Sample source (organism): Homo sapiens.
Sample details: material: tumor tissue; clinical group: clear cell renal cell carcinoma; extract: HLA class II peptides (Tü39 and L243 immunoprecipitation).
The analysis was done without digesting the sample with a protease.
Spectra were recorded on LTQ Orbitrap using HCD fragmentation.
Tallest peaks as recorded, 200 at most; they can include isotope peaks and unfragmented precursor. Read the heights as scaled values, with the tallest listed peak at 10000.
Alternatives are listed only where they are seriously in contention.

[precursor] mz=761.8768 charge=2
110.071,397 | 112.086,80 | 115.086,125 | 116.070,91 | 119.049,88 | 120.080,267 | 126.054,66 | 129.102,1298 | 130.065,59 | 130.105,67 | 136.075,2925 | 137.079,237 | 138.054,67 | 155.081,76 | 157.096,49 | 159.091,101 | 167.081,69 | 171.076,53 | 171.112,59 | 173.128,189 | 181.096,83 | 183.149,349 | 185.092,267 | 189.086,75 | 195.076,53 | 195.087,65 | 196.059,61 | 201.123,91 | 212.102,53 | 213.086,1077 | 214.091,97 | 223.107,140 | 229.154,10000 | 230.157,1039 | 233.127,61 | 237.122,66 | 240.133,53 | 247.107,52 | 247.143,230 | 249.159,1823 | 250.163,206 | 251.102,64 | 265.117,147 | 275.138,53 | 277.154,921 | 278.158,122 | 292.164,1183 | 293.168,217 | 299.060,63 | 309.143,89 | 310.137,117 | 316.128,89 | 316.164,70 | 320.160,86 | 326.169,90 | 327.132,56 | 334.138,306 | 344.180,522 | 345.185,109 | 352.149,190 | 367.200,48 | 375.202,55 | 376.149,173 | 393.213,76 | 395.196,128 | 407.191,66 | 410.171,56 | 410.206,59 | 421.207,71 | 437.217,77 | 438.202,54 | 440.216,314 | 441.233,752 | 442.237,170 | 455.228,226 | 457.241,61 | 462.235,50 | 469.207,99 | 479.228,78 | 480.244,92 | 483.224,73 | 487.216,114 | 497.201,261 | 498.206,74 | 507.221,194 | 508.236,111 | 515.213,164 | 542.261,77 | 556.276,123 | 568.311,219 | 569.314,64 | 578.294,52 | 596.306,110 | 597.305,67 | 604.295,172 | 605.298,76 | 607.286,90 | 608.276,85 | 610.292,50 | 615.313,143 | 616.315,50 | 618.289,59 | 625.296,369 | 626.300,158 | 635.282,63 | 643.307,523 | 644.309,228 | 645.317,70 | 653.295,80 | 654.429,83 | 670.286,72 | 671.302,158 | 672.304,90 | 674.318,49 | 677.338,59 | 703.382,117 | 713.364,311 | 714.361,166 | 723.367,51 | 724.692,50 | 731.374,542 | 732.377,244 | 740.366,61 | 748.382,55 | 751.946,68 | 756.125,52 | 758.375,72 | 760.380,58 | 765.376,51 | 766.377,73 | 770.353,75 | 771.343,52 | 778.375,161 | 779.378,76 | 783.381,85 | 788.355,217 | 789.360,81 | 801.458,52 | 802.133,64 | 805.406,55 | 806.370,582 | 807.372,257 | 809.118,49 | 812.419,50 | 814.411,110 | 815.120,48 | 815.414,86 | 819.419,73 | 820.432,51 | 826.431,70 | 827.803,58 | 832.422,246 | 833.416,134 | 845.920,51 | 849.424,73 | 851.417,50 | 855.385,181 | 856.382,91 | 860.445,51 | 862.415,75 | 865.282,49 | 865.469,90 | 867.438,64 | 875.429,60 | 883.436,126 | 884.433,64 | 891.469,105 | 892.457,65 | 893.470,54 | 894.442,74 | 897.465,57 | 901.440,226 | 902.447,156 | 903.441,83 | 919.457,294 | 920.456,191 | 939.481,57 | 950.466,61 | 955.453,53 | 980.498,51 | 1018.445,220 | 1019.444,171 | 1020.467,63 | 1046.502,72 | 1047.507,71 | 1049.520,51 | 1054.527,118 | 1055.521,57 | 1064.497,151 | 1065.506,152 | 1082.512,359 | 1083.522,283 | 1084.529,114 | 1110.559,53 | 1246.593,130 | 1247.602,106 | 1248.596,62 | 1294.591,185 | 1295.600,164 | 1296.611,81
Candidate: YIYKYTSYPDPI
Chance of being right: 0.99
Monoisotopic mass: 1521.7391 Da; Error: -0.1 ppm; Intensity explained: 67%; Protein: Tumor necrosis factor ligand superfamily member 10 (TNFSF10, P50591); Residues: 209-220; Species: Homo sapiens; Precursor neutral mass: 1521.739 Da
Peak assignments:
* 229.154 = y2
* 344.180 = y3
* 441.233 = y4
* 604.295 = y5
* 1246.593 = y10
* 277.154 = b2
* 440.216 = b3
* 568.311 = b4
* 731.374 = b5
* 832.422 = b6
* 919.457 = b7
* 1082.512 = b8
* 1294.591 = b10
* 326.169 = y3-H2O
* 713.364 = b5-H2O
* 814.411 = b6-H2O
* 901.440 = b7-H2O
* 1064.497 = b8-H2O
* 249.159 = a2
* 703.382 = a5
* 1054.527 = a8
* 171.076 = int TS-H2O
* 185.092 = int PD-CO
* 189.086 = int TS
* 213.086 = int PD
* 223.107 = int SY-CO
* 237.122 = int YT-CO
* 247.107 = int YT-H2O
* 251.102 = int SY
* 265.117 = int YT
* 292.164 = int YK
* 310.137 = int PDP
* 334.138 = int YTS-H2O
* 352.149 = int YTS
* 375.202 = int KYT-H2O
* 376.149 = int YPD
* 393.213 = int KYT
* 455.228 = int YKY
* 480.244 = int KYTS
* 515.213 = int YTSY
* 556.276 = int YKYT
* 136.075 = imm(Y)
* 137.079 = imm(Y) iso1
* 214.091 = int PD iso1
* 230.157 = y2 iso1
* 250.163 = a2 iso1
* 278.158 = b2 iso1
* 293.168 = int YK iso1
* 345.185 = y3 iso1
* 442.237 = y4 iso1
* 569.314 = b4 iso1
* 605.298 = y5 iso1
* 732.377 = b5 iso1
* 815.414 = b6-H2O iso1
* 902.447 = b7-H2O iso1
* 920.456 = b7 iso1
* 1055.521 = a8 iso1
* 1065.506 = b8-H2O iso1
* 1083.522 = b8 iso1
* 1084.529 = b8 iso2
* 1247.602 = y10 iso1
* 1248.596 = y10 iso2
* 1295.600 = b10 iso1
* 1296.611 = b10 iso2